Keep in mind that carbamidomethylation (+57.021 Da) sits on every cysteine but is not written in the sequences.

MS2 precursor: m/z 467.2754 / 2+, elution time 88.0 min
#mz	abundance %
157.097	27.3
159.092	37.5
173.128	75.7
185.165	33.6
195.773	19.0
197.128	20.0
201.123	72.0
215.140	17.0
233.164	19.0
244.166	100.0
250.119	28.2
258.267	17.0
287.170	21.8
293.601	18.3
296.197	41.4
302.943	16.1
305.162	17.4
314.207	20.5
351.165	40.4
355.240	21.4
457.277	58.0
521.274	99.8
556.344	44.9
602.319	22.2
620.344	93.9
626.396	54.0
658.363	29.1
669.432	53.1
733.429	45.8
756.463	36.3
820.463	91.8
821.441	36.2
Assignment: ISIVGIGM[Oxidation]K
Match confidence: 99%
Precursor error: -0.3 ppm | Matched intensity: 62% | Cleavages seen: 5 of 8 | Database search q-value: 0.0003 | Residues whose order the peaks leave open: G5-I6, G7-K9
Identified fragments: 157.097 = internal VG, 173.128 = a2, 201.123 = b2, 287.170 = y3-CH4SO, 296.197 = b3-H2O, 314.207 = b3, 351.165 = y3, 457.277 = y5-CH4SO, 521.274 = y5, 556.344 = y6-CH4SO, 620.344 = y6, 669.432 = y7-CH4SO, 733.429 = y7, 756.463 = y8-CH4SO, 820.463 = y8

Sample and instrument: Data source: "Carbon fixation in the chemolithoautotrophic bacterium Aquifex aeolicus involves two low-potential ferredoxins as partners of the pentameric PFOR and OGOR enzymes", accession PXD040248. Species of origin: Aquifex aeolicus. Cleaved with trypsin. Peptides were fragmented with HCD and the spectra were recorded on Q Exactive.